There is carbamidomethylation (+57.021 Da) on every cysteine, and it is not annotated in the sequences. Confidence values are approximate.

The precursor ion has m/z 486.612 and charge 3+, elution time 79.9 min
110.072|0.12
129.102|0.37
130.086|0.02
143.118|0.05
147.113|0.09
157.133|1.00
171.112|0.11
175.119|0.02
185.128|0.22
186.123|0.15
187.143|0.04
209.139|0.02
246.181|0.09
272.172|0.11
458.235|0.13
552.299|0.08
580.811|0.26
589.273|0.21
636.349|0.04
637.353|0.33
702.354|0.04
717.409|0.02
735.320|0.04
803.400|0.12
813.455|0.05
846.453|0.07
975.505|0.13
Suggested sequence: AIIGKEEGDTVVVK, probability 99%
Modifications: none
Molecular formula: C64H112N16O22
Calculated monoisotopic mass: 1456.8137 Da
Intensity explained: 76%
Backbone bonds with an ion: 8 of 13
Measured neutral mass: 1456.814 Da
Labelled peaks: [(129.102, "y1-H2O"), (130.086, "y1-NH3"), (143.118, "internal IG-CO"), (147.113, "y1"), (157.133, "a2"), (171.112, "internal IG"), (185.128, "b2"), (186.123, "internal GK"), (246.181, "y2"), (552.299, "y10^2+"), (580.811, "y11^2+"), (637.353, "y12^2+"), (717.409, "y7"), (846.453, "y8"), (975.505, "y9")]

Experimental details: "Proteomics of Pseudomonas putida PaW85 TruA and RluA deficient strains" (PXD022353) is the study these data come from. The sample was prepared from Pseudomonas putida KT2440. Sample conditions: strain: PaW85 (KT2440 isogenic); material: whole cells; genotype: truA deletion; medium: M9 glucose + casamino acids; time: mid-log phase. The peptides come from proteins digested with trypsin. Analysis was carried out on LTQ Orbitrap XL.